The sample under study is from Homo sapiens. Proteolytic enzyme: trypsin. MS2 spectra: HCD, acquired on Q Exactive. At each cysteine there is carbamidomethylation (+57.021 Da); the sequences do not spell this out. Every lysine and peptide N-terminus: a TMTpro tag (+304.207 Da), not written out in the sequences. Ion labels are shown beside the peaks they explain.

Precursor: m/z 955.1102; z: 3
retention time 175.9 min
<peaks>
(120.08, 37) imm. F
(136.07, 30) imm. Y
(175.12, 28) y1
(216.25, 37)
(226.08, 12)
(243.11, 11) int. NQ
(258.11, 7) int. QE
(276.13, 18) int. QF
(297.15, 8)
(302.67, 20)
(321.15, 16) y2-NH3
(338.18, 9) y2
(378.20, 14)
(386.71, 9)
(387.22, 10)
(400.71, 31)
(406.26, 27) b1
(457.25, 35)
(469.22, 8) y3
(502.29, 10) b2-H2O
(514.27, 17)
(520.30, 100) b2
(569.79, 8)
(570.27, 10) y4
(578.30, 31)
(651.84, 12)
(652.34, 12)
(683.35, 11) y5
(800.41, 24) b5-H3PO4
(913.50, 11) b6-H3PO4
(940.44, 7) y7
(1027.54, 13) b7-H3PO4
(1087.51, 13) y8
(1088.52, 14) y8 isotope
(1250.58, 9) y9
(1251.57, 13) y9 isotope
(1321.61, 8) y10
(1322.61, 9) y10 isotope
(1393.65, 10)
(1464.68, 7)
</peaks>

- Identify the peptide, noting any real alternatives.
  TNPS(ph)NINQFAAAYFQELTMYR
How sure: very strong, 99%